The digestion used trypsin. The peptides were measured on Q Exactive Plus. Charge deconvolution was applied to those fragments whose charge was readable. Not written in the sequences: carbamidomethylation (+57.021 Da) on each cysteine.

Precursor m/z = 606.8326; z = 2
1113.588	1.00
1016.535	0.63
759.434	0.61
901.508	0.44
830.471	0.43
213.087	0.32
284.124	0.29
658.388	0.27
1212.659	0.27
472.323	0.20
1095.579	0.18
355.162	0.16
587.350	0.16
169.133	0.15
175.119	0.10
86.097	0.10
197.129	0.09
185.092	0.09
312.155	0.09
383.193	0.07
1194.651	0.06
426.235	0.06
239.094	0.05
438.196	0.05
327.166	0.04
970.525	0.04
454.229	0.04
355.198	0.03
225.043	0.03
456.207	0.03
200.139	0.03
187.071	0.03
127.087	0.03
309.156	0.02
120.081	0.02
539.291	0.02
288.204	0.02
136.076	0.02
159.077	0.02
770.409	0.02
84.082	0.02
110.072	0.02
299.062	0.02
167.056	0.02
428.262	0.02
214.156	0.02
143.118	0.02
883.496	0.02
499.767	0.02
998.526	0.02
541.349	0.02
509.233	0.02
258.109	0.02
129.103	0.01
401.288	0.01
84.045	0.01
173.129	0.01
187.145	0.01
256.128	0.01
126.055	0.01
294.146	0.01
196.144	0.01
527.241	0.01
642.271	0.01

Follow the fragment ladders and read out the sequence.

The precursor, m/z 606.8326 with charge state 2+, has neutral mass 1211.651 Da.

Take water plus a proton (19.018) as the start and read the y series from the C-terminus:
y1 175.119: +156.101 = R
y2 288.204: +113.085 = L/I
y3 401.288: +113.084 = L/I
y4 472.323: +71.035 = A
y5 587.350: +115.027 = D
y6 658.388: +71.038 = A
y7 759.434: +101.046 = T
y8 830.471: +71.037 = A
y9 901.508: +71.037 = A
y10 1016.535: +115.027 = D
y11 1113.588: +97.053 = P
How far from the last y ion to MH+? 99.07 = V

b series, read from the N-terminus, beginning at a proton (1.007):
b2 197.129: +196.122 = maybe P + V; order not shown
b3 312.155: +115.026 = D
b4 383.193: +71.038 = A
b5 454.229: +71.036 = A

The matched peptide reads VPDAATADALIR and has a calculated mass of 1211.651 Da. Telling L from I takes more than these masses.

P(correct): 99%
Identified fragments: imm(L/I) (86.097); internal-DA-28 (159.077); a2 (169.133); y1 (175.119); internal-PD-28 (185.092); internal-DA (187.071); b2 (197.129); internal-PD (213.087); internal-DAA (258.109); internal-PDA (284.124); y2 (288.204); b3-18 (294.146); b3 (312.155); internal-PDAA (355.162); a4 (355.198); b4 (383.193); y3 (401.288); a5 (426.235); b5 (454.229); internal-PDAAT (456.207); y4 (472.323); y10-18^2 (499.767); internal-PDAATA (527.241); y5 (587.350); y6 (658.388); y7 (759.434); y8 (830.471); y9-18 (883.496); y9 (901.508); y10-18 (998.526); y10 (1016.535); y11-18 (1095.579); y11 (1113.588); p (1212.659)